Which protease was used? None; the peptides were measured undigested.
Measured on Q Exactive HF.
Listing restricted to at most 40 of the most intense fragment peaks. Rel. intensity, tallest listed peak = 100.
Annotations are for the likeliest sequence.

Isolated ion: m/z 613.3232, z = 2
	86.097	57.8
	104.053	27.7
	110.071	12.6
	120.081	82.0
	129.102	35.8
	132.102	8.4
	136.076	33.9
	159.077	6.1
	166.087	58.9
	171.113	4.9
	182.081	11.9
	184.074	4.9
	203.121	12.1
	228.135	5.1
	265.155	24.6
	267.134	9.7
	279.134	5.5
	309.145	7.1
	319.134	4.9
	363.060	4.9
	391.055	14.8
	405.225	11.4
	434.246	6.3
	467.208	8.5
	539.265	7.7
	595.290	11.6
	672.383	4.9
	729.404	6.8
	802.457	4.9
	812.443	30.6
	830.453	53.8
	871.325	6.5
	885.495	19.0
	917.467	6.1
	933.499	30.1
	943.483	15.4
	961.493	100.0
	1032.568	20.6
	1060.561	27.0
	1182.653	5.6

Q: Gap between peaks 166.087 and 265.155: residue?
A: The gap is 99.068, which matches valine (V), residue mass 99.068.

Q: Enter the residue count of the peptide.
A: A total of 11 residues.

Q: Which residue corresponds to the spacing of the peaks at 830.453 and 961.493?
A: Taking the difference yields 131.040, in agreement with methionine (M), residue mass 131.040.

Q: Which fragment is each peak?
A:
- 166.087: y1 +F
- 265.155: y2 +V
- 405.225: b3 +FTR
- 672.383: b6 +PGL
- 729.404: b7 +G
- 830.453: b8 +T
- 961.493: b9 +M
- 1060.561: b10 +V
- 812.443: b8-H2O
- 943.483: b9-H2O
- 802.457: a8
- 933.499: a9
- 1032.568: a10
- 159.077: internal GT
- 171.113: internal GL
- 228.135: internal GLG
- 86.097: L/I immonium
- 104.053: M immonium
- 120.081: F immonium

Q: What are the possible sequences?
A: FTRPGLGTMVF (confidence 0.99)

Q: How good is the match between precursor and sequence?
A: A theoretical m/z of 613.3235 puts the error at -0.5 ppm.

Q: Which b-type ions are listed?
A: b3, b6, b7, b8, b9 and b10.

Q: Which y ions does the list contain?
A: y1 and y2.